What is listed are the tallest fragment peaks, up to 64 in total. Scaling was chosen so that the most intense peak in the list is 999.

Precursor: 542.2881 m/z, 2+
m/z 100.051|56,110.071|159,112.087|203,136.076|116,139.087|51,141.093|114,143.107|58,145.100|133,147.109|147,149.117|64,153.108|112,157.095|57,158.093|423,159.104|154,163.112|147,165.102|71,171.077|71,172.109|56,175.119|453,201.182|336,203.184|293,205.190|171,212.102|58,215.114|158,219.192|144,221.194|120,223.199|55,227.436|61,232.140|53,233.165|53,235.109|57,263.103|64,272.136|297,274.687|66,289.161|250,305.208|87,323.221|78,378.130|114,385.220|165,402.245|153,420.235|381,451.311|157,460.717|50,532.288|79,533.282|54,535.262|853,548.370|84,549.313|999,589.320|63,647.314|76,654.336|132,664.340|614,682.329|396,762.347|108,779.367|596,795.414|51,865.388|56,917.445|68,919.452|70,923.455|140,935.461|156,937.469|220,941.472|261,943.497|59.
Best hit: [iTRAQ8plex]-DDFLGGR
P(correct): 0.99
Modifications: an iTRAQ 8-plex tag on the N-terminus
Backbone bonds with an ion: 6 of 6
Observed mass: 1082.562 Da
Annotation:
549.31	y5+
535.26	b2+
664.34	y6+
175.12	y1+
158.09	y1-NH3+
682.33	b3+
420.24	b1+
272.14	y3-NH3+
289.16	y3+
112.09	R-NH3 immonium
385.22	y4-NH3+
215.11	y2-NH3+
402.25	y4+
654.34	a3+
532.29	y5-NH3+
647.31	y6-NH3+
263.10	internal DF
235.11	internal DF-CO
533.28	precursor-H2O++
232.14	y2+
795.41	b4+

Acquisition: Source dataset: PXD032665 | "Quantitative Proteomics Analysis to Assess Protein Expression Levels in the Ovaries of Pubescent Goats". This one is from Capra hircus. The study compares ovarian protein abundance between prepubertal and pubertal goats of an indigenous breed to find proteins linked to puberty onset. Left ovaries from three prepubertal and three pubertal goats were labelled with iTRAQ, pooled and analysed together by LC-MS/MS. Sample conditions: strain: Anhui white goat; material: ovary; itraq mix: prepubertal and pubertal ovaries. Proteolysis was carried out with trypsin. Instrument | Q Exactive HF.